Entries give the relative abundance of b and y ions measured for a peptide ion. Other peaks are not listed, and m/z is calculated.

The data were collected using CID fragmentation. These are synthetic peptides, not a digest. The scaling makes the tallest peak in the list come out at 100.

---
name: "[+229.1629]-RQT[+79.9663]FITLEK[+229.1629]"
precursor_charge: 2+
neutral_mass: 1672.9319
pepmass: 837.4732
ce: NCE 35
mzs: [376.276, 386.271, 490.305, 505.318, 514.330, 528.776, 580.812, 618.402, 644.841, 649.839, 695.344, 719.450, 832.534, 842.412, 955.496, 979.603, 1160.617, 1169.628, 1298.671]
intensities: [35, 7, 1, 17, 5, 2, 2, 26, 2, 8, 7, 45, 2, 2, 31, 100, 2, 2, 23]
ann: ["y1", "b1", "y6^2", "y2", "b2", "b6^2", "y7^2", "y3", "y8^2", "b8^2", "b3", "y4", "y5", "b4", "b5", "y6", "y7", "b7", "b8"]

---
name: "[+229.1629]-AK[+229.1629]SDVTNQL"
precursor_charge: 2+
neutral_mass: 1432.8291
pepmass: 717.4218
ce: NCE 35
mzs: [301.207, 374.203, 430.766, 480.300, 530.824, 574.320, 587.845, 651.875, 658.465, 745.497, 860.524, 959.593, 1060.640, 1133.636, 1174.683]
intensities: [2, 2, 89, 13, 11, 7, 34, 100, 4, 2, 20, 12, 9, 3, 9]
ann: ["b1", "y3", "b4^2", "b5^2", "b6^2", "y5", "b7^2", "b8^2", "b2", "b3", "b4", "b5", "b6", "y8", "b7"]

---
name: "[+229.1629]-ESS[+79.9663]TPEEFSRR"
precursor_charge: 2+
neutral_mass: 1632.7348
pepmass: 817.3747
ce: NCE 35
mzs: [331.220, 359.213, 418.252, 446.245, 511.257, 565.320, 594.756, 613.243, 638.272, 694.363, 714.291, 730.319, 823.406, 920.458, 940.386, 1021.506, 1069.429, 1188.505, 1216.497, 1275.536, 1459.630]
intensities: [7, 29, 3, 9, 2, 20, 5, 4, 6, 20, 100, 9, 2, 32, 11, 22, 11, 4, 3, 14, 14]
ann: ["y2", "b1", "y3", "b2", "y8^2", "y4", "y9^2", "b3", "y10^2", "y5", "b4", "b10^2", "y6", "y7", "b6", "y8", "b7", "y9", "b8", "y10", "b10"]

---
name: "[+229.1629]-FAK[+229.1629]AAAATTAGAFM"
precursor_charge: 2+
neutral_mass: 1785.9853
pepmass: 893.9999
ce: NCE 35
mzs: [545.345, 595.869, 597.270, 646.392, 681.911, 698.318, 710.422, 745.940, 805.534, 819.474, 876.571, 947.608, 1018.645, 1089.682, 1190.730, 1291.777, 1362.815, 1490.873]
intensities: [9, 10, 1, 9, 15, 2, 44, 100, 9, 24, 4, 4, 5, 6, 4, 2, 1, 2]
ann: ["b7^2", "b8^2", "y6", "b9^2", "b10^2", "y7", "b11^2", "b12^2", "b3", "b13^2", "b4", "b5", "b6", "b7", "b8", "b9", "b10", "b12"]

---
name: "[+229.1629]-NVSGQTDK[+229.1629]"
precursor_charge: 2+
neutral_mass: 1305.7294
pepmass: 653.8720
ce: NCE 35
mzs: [344.213, 376.276, 443.282, 491.303, 530.314, 587.335, 592.350, 715.394, 720.409, 777.430, 816.441, 864.462, 931.468, 963.531]
intensities: [26, 87, 23, 9, 13, 9, 14, 17, 5, 17, 6, 39, 100, 17]
ann: ["b1", "y1", "b2", "y2", "b3", "b4", "y3", "b5", "y4", "y5", "b6", "y6", "b7", "y7"]

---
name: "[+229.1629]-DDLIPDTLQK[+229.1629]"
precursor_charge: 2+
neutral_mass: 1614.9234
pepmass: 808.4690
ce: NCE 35
mzs: [345.197, 376.276, 460.224, 504.334, 573.308, 617.418, 686.392, 718.466, 833.493, 898.472, 930.546, 999.520, 1043.630, 1112.604, 1156.714, 1240.662, 1271.741]
intensities: [8, 8, 43, 7, 46, 4, 64, 38, 3, 24, 100, 2, 10, 2, 17, 3, 6]
ann: ["b1", "y1", "b2", "y2", "b3", "y3", "b4", "y4", "y5", "b6", "y6", "b7", "y7", "b8", "y8", "b9", "y9"]

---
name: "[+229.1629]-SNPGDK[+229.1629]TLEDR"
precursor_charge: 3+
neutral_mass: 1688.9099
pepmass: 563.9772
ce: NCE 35
mzs: [175.119, 290.146, 317.202, 431.245, 495.793, 528.298, 529.306, 532.273, 553.306, 579.830, 581.817, 630.343, 633.320, 636.372, 687.365, 700.346, 758.406]
intensities: [9, 19, 3, 9, 47, 5, 7, 7, 1, 10, 2, 10, 1, 15, 11, 75, 100]
ann: ["y1", "y2", "b1", "b2", "y6^2", "b3", "b6^2", "y4", "y7^2", "b7^2", "y8^2", "y9^2", "y5", "b8^2", "y10^2", "b5", "b10^2"]

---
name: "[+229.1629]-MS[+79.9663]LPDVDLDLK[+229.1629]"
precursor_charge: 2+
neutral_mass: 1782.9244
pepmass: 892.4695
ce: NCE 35
mzs: [361.211, 376.276, 466.287, 489.360, 523.800, 528.209, 572.327, 604.387, 628.869, 641.293, 712.368, 717.471, 738.346, 832.498, 853.373, 931.566, 952.441, 1046.593, 1067.468, 1143.646, 1180.552, 1256.730, 1295.579, 1408.663, 1423.728]
intensities: [13, 30, 4, 77, 4, 7, 6, 15, 7, 16, 4, 78, 7, 39, 49, 45, 12, 4, 34, 100, 5, 35, 33, 11, 4]
ann: ["b1", "y1", "y6^2", "y2", "y7^2", "b2", "y8^2", "y3", "y9^2", "b3", "y10^2", "y4", "b4", "y5", "b5", "y6", "b6", "y7", "b7", "y8", "b8", "y9", "b9", "b10", "y10"]

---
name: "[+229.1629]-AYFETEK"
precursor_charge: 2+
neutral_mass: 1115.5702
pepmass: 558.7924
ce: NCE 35
mzs: [276.155, 301.207, 377.203, 408.692, 464.271, 506.246, 611.339, 653.314, 740.382, 816.377, 841.429, 970.472]
intensities: [10, 6, 48, 1, 15, 8, 27, 4, 100, 5, 55, 70]
ann: ["y2", "b1", "y3", "y6^2", "b2", "y4", "b3", "y5", "b4", "y6", "b5", "b6"]

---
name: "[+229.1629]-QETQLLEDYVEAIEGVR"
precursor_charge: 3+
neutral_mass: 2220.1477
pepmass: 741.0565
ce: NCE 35
mzs: [230.629, 274.187, 331.209, 358.229, 460.251, 487.271, 573.336, 575.791, 588.319, 640.312, 644.373, 696.854, 716.378, 753.396, 773.415, 817.425, 829.462, 867.949, 872.484, 932.470, 942.546, 1035.547, 1071.588, 1150.574, 1186.615, 1279.616, 1349.679, 1448.747]
intensities: [38, 14, 100, 10, 95, 5, 67, 14, 10, 19, 90, 38, 43, 14, 100, 5, 38, 19, 52, 10, 29, 10, 19, 14, 24, 10, 10, 10]
ann: ["y4^2", "y2", "y3", "b1", "y4", "b2", "y5", "y10^2", "b3", "y11^2", "y6", "y12^2", "b4", "y13^2", "y7", "y14^2", "b5", "y15^2", "y8", "y16^2", "b6", "y9", "b7", "y10", "b8", "y11", "b9", "b10"]

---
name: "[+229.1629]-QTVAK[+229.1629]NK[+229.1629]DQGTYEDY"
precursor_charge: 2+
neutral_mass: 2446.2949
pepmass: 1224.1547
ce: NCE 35
mzs: [459.276, 558.345, 629.382, 729.474, 786.987, 851.017, 875.342, 879.527, 930.051, 945.486, 986.640, 995.020, 1011.583, 1045.544, 1076.104, 1100.683, 1133.618, 1347.627, 1457.941, 1461.670, 1572.968, 1818.927, 1889.964]
intensities: [1, 2, 2, 2, 47, 8, 3, 3, 5, 2, 5, 1, 7, 4, 19, 4, 100, 2, 2, 3, 15, 2, 2]
ann: ["b2", "b3", "b4", "b7^2", "b8^2", "b9^2", "y7", "b10^2", "b11^2", "y12^2", "b5", "y13^2", "b12^2", "y14^2", "b13^2", "b6", "b14^2", "y9", "b7", "y10", "b8", "y11", "y12"]

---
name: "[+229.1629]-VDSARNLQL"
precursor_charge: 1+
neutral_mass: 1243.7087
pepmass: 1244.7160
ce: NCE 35
mzs: [444.266, 531.298, 602.335, 643.389, 714.426, 758.436, 801.458, 872.479, 916.485, 985.563, 1113.621]
intensities: [5, 2, 2, 2, 3, 7, 100, 5, 5, 6, 16]
ann: ["b2", "b3", "b4", "y5", "y6", "b5", "y7", "b6", "y8", "b7", "b8"]

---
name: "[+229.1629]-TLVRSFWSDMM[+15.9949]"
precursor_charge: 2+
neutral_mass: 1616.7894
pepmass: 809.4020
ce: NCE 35
mzs: [331.218, 444.302, 499.153, 543.370, 560.329, 603.845, 644.297, 661.359, 685.232, 699.471, 726.879, 786.503, 933.572, 1075.434, 1119.651, 1206.683, 1287.586, 1321.710, 1452.751]
intensities: [1, 2, 1, 3, 3, 2, 2, 100, 2, 2, 18, 4, 2, 1, 3, 1, 1, 2, 2]
ann: ["b1", "b2", "y4", "b3", "b7^2", "b8^2", "y10^2", "b9^2", "y5", "b4", "b10^2", "b5", "b6", "y8", "b7", "b8", "y10", "b9", "b10"]

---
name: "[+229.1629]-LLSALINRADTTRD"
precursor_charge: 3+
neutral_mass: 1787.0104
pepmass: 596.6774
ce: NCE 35
mzs: [343.254, 391.194, 417.707, 456.338, 474.728, 492.241, 531.270, 543.370, 555.863, 587.812, 607.268, 614.407, 623.331, 648.896, 666.847, 678.305, 699.419, 723.389, 727.492, 749.943, 840.576, 954.619]
intensities: [5, 1, 1, 4, 2, 36, 1, 10, 12, 2, 4, 12, 2, 100, 7, 9, 7, 15, 18, 10, 4, 3]
ann: ["b1", "y3", "y7^2", "b2", "y8^2", "y4", "y9^2", "b3", "b8^2", "y10^2", "y5", "b4", "y11^2", "b10^2", "y12^2", "y6", "b11^2", "y13^2", "b5", "b12^2", "b6", "b7"]